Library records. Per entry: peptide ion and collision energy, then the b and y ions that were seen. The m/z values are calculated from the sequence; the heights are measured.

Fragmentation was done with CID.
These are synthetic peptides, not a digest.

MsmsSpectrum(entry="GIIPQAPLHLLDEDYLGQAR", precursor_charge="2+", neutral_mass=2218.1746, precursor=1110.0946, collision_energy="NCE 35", peak_list=[(431.236, 2, "y4"), (544.320, 2, "y5"), (580.345, 3, "b6"), (707.383, 21, "y6"), (715.357, 1, "y12^2+"), (820.426, 2, "y14^2+"), (822.410, 8, "y7"), (855.944, 5, "y15^2+"), (927.541, 3, "b9"), (951.453, 32, "y8"), (968.500, 100, "y17^2+"), (1023.039, 2, "b19^2+"), (1025.042, 15, "y18^2+"), (1040.625, 7, "b10"), (1066.480, 7, "y9"), (1153.709, 4, "b11"), (1179.564, 5, "y10"), (1268.736, 17, "b12"), (1292.648, 16, "y11"), (1397.779, 4, "b13"), (1429.707, 5, "y12"), (1542.791, 3, "y13"), (1639.844, 27, "y14"), (1675.869, 3, "b15"), (1788.953, 2, "b16"), (1845.974, 2, "b17"), (1935.992, 3, "y17")])

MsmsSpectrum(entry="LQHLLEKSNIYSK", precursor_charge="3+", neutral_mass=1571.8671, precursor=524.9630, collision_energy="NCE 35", peak_list=[(147.113, 1, "y1"), (190.108, 1, "b3^2+"), (199.108, 1, "y3^2+"), (234.145, 2, "y2"), (242.150, 11, "b2"), (246.650, 1, "b4^2+"), (303.192, 1, "b5^2+"), (356.187, 1, "y6^2+"), (379.209, 6, "b3"), (397.208, 5, "y3"), (420.235, 5, "y7^2+"), (431.761, 6, "b7^2+"), (475.277, 6, "b8^2+"), (484.756, 3, "y8^2+"), (492.293, 5, "b4"), (510.292, 4, "y4"), (532.298, 1, "b9^2+"), (541.298, 12, "y9^2+"), (588.840, 2, "b10^2+"), (597.840, 14, "y10^2+"), (605.377, 5, "b5"), (624.335, 4, "y5"), (666.370, 100, "y11^2+"), (670.372, 3, "b11^2+"), (711.367, 12, "y6"), (713.888, 3, "b12^2+"), (730.399, 11, "y12^2+"), (734.420, 7, "b6"), (839.462, 3, "y7"), (862.515, 1, "b7"), (949.547, 1, "b8"), (968.505, 2, "y8"), (1063.589, 1, "b9"), (1081.589, 5, "y9"), (1176.674, 1, "b10"), (1194.673, 1, "y10")])

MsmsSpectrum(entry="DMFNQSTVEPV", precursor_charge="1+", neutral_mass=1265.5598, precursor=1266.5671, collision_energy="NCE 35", peak_list=[(394.143, 1, "b3"), (443.250, 1, "y4"), (508.186, 1, "b4"), (544.298, 1, "y5"), (631.330, 1, "y6"), (636.245, 4, "b5"), (723.277, 4, "b6"), (759.388, 2, "y7"), (824.324, 4, "b7"), (873.431, 1, "y8"), (923.393, 49, "b8"), (1020.500, 1, "y9"), (1052.435, 100, "b9"), (1149.488, 3, "b10"), (1151.540, 1, "y10")])

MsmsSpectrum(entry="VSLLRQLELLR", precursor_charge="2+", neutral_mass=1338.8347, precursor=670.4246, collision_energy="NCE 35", peak_list=[(187.108, 1, "b2"), (285.192, 1, "b5^2+"), (288.203, 5, "y2"), (300.192, 4, "b3"), (322.211, 1, "y5^2+"), (349.221, 2, "b6^2+"), (386.240, 2, "y6^2+"), (401.287, 54, "y3"), (413.276, 5, "b4"), (464.290, 4, "y7^2+"), (470.285, 7, "b8^2+"), (520.832, 6, "y8^2+"), (530.330, 16, "y4"), (569.377, 27, "b5"), (577.374, 26, "y9^2+"), (583.369, 8, "b10^2+"), (620.890, 10, "y10^2+"), (643.414, 31, "y5"), (697.436, 7, "b6"), (771.472, 40, "y6"), (810.520, 18, "b7"), (927.573, 2, "y7"), (939.562, 100, "b8"), (1040.657, 1, "y8"), (1052.646, 45, "b9"), (1153.742, 1, "y9"), (1165.730, 74, "b10")])

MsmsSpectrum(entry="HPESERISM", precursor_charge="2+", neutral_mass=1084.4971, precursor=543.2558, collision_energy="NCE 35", peak_list=[(226.100, 1, "b4^2+"), (235.119, 23, "b2"), (237.090, 1, "y2"), (318.163, 1, "y5^2+"), (350.174, 1, "y3"), (361.679, 1, "y6^2+"), (364.162, 1, "b3"), (368.672, 2, "b6^2+"), (425.214, 4, "b7^2+"), (426.200, 1, "y7^2+"), (451.194, 2, "b4"), (468.730, 11, "b8^2+"), (474.726, 100, "y8^2+"), (506.276, 4, "y4"), (580.236, 1, "b5"), (635.318, 2, "y5"), (722.350, 18, "y6"), (736.337, 1, "b6"), (849.421, 1, "b7"), (851.393, 30, "y7"), (936.453, 1, "b8"), (948.445, 24, "y8")])

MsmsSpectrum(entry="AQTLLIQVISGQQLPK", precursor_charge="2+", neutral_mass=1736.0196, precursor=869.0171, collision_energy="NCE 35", peak_list=[(244.166, 5, "y2"), (301.151, 1, "b3"), (357.250, 21, "y3"), (414.235, 2, "b4"), (485.290, 17, "y9^2+"), (485.308, 17, "y4"), (527.319, 9, "b5"), (549.319, 1, "y10^2+"), (613.367, 18, "y5"), (640.403, 16, "b6"), (662.403, 2, "y12^2+"), (670.388, 95, "y6"), (757.420, 100, "y7"), (768.461, 12, "b7"), (769.469, 6, "y14^2+"), (833.499, 4, "y15^2+"), (870.504, 1, "y8"), (969.573, 34, "y9"), (980.614, 50, "b9"), (1067.646, 48, "b10"), (1097.631, 53, "y10"), (1124.667, 5, "b11"), (1210.715, 29, "y11"), (1252.726, 23, "b12"), (1323.799, 11, "y12"), (1380.785, 36, "b13"), (1436.884, 3, "y13"), (1493.869, 99, "b14"), (1537.931, 2, "y14"), (1590.921, 1, "b15")])